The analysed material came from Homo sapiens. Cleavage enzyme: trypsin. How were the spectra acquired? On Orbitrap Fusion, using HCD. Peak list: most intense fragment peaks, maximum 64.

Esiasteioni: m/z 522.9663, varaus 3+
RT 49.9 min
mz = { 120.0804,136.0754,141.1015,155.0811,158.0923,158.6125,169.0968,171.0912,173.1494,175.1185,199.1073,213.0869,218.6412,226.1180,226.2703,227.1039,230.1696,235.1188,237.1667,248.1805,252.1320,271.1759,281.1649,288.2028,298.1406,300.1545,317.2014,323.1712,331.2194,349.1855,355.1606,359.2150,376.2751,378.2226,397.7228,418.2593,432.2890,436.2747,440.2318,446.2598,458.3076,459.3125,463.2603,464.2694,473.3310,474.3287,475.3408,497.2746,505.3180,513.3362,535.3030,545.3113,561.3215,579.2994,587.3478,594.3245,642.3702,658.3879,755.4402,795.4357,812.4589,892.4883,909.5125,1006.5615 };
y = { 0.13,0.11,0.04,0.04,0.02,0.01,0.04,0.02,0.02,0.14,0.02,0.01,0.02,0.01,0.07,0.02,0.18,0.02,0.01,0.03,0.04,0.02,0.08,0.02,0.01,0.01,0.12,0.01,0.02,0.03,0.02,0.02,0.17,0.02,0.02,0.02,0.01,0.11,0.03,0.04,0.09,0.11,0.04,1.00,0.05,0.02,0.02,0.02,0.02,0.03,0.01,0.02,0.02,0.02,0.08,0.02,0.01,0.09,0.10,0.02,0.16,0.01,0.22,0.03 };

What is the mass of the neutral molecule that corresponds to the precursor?
M = (m/z − 1.00728) × 3 = 1565.877 Da.

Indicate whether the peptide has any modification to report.
Yes, this peptide has a TMT 6/10/11-plex tag on the N-terminus.

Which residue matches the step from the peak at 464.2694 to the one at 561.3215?
The spacing comes out at 97.0521. That corresponds to proline (P), residue mass 97.0528.

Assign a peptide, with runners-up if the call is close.
  (+229.16)-SFPPPGPAEGLLR (99%)

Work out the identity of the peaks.
175.1185: y1 | 288.2028: y2 | 458.3076: y4 | 587.3478: y5 | 378.2226: y7++ | 1006.5615: y10 | 317.2014: b1 | 464.2694: b2 | 561.3215: b3 | 812.4589: b6 | 909.5125: b7 | 158.0923: y1-NH3 | 271.1759: y2-NH3 | 795.4357: y8-NH3 | 397.7228: y8-H2O++ | 892.4883: y9-NH3 | 446.2598: b2-H2O | 436.2747: a2 | 141.1015: int. PA-CO | 155.0811: int. PG | 169.0968: int. PA | 226.1180: int. GPA | 252.1320: int. PPG | 298.1406: int. PAE | 300.1545: int. EGL | 323.1712: int. PGPA | 349.1855: int. PPPG | 355.1606: int. GPAE | 120.0804: imm(F) | 230.1696: cleaved tag

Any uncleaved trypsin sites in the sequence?
No missed cleavages.

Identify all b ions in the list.
b1, b2, b3, b6 and b7.

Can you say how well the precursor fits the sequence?
m/z calculated: 522.9662. Resulting error: +0.1 ppm.